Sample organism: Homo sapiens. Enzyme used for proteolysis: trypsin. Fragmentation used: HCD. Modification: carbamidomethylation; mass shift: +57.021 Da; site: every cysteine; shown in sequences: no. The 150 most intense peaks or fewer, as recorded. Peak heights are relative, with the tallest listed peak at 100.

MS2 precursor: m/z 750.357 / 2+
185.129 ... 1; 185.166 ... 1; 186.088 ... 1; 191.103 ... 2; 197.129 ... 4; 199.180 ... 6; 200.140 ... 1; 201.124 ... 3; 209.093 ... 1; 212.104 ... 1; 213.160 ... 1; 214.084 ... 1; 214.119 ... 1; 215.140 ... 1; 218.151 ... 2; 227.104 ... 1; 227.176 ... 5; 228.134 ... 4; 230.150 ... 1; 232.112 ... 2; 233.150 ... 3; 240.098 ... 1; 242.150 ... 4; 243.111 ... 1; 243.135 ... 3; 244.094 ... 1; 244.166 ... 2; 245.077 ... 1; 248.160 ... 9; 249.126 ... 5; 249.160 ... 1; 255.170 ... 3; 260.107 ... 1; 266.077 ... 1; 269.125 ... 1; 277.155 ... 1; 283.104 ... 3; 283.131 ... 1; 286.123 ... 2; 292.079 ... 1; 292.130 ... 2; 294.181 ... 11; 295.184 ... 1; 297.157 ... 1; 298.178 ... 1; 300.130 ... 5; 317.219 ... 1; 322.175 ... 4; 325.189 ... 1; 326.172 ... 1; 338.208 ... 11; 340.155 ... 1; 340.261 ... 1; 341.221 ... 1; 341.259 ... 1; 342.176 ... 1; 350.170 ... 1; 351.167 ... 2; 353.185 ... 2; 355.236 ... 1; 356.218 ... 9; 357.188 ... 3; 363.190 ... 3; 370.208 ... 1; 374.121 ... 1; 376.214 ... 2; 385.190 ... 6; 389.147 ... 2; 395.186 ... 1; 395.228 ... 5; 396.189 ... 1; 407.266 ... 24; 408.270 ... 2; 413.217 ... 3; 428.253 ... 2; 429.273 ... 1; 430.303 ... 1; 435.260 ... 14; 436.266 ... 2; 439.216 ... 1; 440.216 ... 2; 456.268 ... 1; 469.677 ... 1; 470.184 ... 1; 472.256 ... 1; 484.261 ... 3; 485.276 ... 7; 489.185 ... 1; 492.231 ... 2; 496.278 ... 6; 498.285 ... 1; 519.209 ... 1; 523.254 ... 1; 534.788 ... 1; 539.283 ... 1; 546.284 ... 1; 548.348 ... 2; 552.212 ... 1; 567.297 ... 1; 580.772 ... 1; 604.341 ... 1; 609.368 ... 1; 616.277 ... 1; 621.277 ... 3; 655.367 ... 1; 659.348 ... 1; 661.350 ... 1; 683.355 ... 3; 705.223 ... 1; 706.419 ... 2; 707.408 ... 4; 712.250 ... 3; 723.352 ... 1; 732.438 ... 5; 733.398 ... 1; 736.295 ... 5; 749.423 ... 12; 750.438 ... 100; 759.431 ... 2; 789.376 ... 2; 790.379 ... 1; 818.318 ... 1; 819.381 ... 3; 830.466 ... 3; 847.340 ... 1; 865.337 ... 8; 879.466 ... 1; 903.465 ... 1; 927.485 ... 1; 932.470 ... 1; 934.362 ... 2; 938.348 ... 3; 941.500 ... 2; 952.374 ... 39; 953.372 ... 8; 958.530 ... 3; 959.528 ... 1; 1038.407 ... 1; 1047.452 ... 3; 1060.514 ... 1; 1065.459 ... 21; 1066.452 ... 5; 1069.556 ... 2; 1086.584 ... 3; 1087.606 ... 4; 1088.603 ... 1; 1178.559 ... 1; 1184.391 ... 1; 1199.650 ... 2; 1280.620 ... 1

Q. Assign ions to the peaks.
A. 248.16 y2 +TK; 363.19 y3 +D; 492.23 y4 +E; 621.28 y5 +E; 736.30 y6 +D; 865.34 y7 +E; 952.37 y8 +S; 1065.46 y9 +L; 1178.56 y10 +L; 209.09 b2 +[Gln->pyro-Glu]-QP; 322.18 b3 +L; 435.26 b4 +L; 548.35 b5 +L; 230.15 y2-H2O; 847.34 y7-H2O; 934.36 y8-H2O; 1047.45 y9-H2O; 580.77 y10-H2O++; 294.18 a3; 407.27 a4; 340.26 internal LLL; 374.12 internal EDE; 295.18 a3 M+1; 408.27 a4 M+1; 436.27 b4 M+1; 953.37 y8 M+1

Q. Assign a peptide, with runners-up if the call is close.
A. [Gln->pyro-Glu]-QPLLLSEDEEDTK
Estimated confidence: firm

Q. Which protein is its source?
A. Eukaryotic translation initiation factor 3 subunit C-like protein (EIF3CL, B5ME19), residues 34 to 46 (not unique: other genes encoding it, 1).

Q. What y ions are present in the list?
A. y2, y3, y4, y5, y6, y7, y8, y9 and y10.

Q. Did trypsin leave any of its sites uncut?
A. Zero missed sites.